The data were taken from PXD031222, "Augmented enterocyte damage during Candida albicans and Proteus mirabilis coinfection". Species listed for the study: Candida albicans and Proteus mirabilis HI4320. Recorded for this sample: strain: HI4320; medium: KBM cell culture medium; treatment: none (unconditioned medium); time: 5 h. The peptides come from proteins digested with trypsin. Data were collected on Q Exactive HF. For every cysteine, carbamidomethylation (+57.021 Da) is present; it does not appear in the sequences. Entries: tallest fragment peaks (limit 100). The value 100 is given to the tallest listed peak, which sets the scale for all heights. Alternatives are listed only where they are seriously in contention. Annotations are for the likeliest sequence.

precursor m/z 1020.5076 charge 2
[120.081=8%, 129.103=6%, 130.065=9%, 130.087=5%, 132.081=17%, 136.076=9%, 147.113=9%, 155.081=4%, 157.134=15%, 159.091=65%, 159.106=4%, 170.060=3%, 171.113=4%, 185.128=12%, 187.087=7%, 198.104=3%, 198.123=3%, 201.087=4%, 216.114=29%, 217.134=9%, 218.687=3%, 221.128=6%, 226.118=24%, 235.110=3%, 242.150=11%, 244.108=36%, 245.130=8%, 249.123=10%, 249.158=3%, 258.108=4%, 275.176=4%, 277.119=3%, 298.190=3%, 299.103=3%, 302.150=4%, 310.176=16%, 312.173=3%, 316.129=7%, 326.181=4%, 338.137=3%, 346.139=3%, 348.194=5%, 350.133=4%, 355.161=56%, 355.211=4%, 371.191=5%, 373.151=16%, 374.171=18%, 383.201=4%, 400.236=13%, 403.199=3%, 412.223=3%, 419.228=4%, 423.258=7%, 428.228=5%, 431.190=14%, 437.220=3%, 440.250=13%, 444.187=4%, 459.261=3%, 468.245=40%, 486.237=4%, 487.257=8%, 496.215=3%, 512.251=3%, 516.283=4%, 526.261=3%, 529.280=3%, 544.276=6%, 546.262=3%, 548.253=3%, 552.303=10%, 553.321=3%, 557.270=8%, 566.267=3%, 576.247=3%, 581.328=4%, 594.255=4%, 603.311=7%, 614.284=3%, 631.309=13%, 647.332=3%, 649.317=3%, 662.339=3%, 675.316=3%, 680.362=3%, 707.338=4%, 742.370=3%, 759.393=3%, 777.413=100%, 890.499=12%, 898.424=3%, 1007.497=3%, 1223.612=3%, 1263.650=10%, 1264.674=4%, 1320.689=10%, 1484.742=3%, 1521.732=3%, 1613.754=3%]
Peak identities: y1 +K = 147.113; y2 +Y = 310.176; y3 +I = 423.258; y4 +E = 552.303; y5 +Q = 680.362; y6 +P = 777.413; y7 +I = 890.499; y10 +PFE = 1263.650; y11 +G = 1320.689; y12^2+ +Y = 742.370; b2 +AL = 185.128; b3 +G = 242.150; b4 +W = 428.228; b5 +E = 557.270; y1-H2O = 129.103; y1-NH3 = 130.087; y6-H2O = 759.393; a2 = 157.134; a4 = 400.236; a5 = 529.280; internal GPF = 302.150; internal EYG = 350.133; internal PQE = 355.161; internal QEI = 371.191; internal GWE = 373.151; internal PFE = 374.171; internal GPFE = 431.190; internal EIPQ = 468.245; internal LGWE = 486.237; internal PFEI = 487.257; internal PQEIY = 631.309; Imm-F = 120.081; Imm-Y = 136.076; Imm-W = 159.091
Assignment: ALGWEYGPFEIPQEIYK - 99%
PTMs: none; Precursor mass error: -1.7 ppm; Share of listed intensity explained: 59%; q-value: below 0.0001; From protein: Transketolase (tktA, B4EUH6); Taxon: Proteus mirabilis; Stretches of unproven order: A1-L2, P8-E10